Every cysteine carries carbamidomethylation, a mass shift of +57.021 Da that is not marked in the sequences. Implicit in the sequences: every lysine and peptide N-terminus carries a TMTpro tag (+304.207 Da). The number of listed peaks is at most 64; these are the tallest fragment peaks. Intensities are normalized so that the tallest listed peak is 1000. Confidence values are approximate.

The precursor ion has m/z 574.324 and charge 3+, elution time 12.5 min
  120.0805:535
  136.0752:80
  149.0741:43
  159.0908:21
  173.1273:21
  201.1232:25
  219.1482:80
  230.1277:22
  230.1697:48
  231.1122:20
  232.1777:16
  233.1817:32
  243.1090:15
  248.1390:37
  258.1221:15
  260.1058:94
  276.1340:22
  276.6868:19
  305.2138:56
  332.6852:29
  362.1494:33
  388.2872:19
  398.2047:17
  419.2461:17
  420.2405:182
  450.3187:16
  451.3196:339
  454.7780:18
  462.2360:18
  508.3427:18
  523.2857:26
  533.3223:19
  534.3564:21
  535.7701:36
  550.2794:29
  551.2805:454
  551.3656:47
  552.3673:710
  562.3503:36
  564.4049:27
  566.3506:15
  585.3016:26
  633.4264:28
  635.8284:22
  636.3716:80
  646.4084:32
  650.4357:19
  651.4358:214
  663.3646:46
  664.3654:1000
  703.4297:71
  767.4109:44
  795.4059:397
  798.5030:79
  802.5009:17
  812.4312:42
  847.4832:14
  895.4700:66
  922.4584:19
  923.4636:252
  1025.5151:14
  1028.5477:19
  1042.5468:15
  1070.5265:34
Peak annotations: 120.0805 imm F, 173.1273 internal-VT-CO, 201.1232 internal-VT, 248.1390 internal-QF-CO, 260.1058 internal-MQ, 276.1340 internal-QF, 276.6868 y_2^2, 305.2138 cleaved tag, 420.2405 b_1, 451.3196 y_1, 454.7780 y_5-H2O^2, 523.2857 a_2, 534.3564 y_2-H2O, 551.2805 b_2, 552.3673 y_2, 633.4264 y_3-H2O, 636.3716 a_3, 651.4358 y_3, 664.3654 b_3, 767.4109 a_4, 795.4059 b_4, 798.5030 y_4, 895.4700 a_5, 923.4636 b_5, 1070.5265 b_6
First choice: DMLMQFVTK (99%)
Chemical formula: C65[13C]14H131N13[15N]4O20S2
Calculated monoisotopic mass: 1719.9549 Da
Matched intensity: 81%
Backbone bonds with an ion: 8 of 8
Source protein: Dynamin-1 (DNM1, Q05193)
Position in protein: 158-166
Species: Homo sapiens

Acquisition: Taxonomy: Homo sapiens. Proteins were digested with trypsin. MS2 spectra: HCD, acquired on Orbitrap Astral.